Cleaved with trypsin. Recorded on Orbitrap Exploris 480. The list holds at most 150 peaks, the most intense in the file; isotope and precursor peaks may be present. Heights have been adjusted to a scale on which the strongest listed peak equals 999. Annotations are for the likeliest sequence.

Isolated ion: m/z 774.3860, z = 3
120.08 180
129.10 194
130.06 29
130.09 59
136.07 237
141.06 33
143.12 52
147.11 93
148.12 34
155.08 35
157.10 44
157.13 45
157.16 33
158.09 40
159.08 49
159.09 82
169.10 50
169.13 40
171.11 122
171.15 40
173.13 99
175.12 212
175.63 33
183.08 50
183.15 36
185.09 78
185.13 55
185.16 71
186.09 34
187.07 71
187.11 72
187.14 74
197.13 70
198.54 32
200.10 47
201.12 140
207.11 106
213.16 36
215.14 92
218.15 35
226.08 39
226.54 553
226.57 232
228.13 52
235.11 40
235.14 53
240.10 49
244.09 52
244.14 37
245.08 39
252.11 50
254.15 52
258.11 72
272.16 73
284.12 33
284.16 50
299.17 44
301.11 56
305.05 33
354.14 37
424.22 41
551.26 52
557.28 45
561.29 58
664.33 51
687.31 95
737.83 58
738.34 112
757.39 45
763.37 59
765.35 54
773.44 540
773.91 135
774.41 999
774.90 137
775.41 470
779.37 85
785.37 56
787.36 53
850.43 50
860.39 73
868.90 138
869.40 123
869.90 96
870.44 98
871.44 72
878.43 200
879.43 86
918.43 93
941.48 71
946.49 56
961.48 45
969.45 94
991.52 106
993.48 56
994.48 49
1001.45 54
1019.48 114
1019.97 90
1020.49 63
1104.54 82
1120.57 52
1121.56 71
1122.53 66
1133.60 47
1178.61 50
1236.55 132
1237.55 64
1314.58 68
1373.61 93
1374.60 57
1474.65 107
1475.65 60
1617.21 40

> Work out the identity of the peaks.
136.07 → imm(Y)
175.12 → y1
868.90 → y15(2+)
1236.55 → y11
869.40 → y15(2+) M+1
171.11 → b2
1019.48 → y18(2+)
1474.65 → y13
869.90 → y15(2+) M+2
687.31 → y12(2+)
1373.61 → y12
918.43 → y16(2+)
1019.97 → y18(2+) M+1
1104.54 → y20(2+)
860.39 → y15-17(2+)
272.16 → int. GIT
1237.55 → y11 M+1
1475.65 → y13 M+1
763.37 → y7
737.83 → y13(2+)
561.29 → y5
993.48 → y9
787.36 → y14(2+)
143.12 → a2
254.15 → int. GIT-18
994.48 → y9 M+1
158.09 → y1-17
354.14 → int. THD

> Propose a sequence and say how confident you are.
LGITTVYVTHDQTEAMTLGDR, 0.99

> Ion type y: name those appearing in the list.
y1, y5, y7, y9, y11, y12, y13, y14, y15, y16, y18 and y20.

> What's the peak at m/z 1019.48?
Ion y18(2+) is the peak at m/z 1019.48: the last 18 residues (TTVYVTHDQTEAMTLGDR), charge 2+.

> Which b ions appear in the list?
b2.